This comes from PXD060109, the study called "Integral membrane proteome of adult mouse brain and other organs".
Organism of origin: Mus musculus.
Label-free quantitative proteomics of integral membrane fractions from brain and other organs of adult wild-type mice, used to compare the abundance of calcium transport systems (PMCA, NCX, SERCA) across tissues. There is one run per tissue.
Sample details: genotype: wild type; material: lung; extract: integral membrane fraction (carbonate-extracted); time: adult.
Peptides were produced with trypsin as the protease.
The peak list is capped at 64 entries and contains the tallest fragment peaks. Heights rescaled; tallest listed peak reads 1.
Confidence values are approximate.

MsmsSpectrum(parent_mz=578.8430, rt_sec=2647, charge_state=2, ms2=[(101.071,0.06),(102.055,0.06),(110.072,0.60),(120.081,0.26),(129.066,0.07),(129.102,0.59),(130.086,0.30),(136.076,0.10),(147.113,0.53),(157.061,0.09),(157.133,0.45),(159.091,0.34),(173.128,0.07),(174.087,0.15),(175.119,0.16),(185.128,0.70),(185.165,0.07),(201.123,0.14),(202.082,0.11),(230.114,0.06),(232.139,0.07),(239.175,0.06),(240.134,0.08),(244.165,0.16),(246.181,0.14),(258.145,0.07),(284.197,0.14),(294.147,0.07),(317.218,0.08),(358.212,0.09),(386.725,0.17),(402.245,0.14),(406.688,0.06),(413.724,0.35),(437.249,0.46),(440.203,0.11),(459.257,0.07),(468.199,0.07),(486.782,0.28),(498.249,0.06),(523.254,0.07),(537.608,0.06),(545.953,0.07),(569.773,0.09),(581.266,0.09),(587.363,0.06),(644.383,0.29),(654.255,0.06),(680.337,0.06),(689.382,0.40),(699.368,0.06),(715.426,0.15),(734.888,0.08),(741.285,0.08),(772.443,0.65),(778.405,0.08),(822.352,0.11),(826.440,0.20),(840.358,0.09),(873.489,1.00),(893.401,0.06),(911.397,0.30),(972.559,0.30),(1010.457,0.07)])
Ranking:
- ALVTGAGK[Carbamidomethyl]GIGR 75%
- other 25%
Neutral mass: 1155.671 Da
What each peak is: 101.071 = internal-GA-CO, 129.066 = internal-GA, 157.133 = a2, 173.128 = internal-VT-CO, 175.119 = y1, 185.128 = b2, 201.123 = internal-VT, 230.114 = internal-TGA, 232.139 = y2, 240.134 = internal-VTG-H2O, 258.145 = internal-VTG, 284.197 = b3, 358.212 = y7²⁺, 386.725 = y8²⁺, 402.245 = y4, 437.249 = y9²⁺, 486.782 = y10²⁺, 587.363 = y5, 644.383 = y6, 715.426 = y7, 772.443 = y8, 873.489 = y9, 972.559 = y10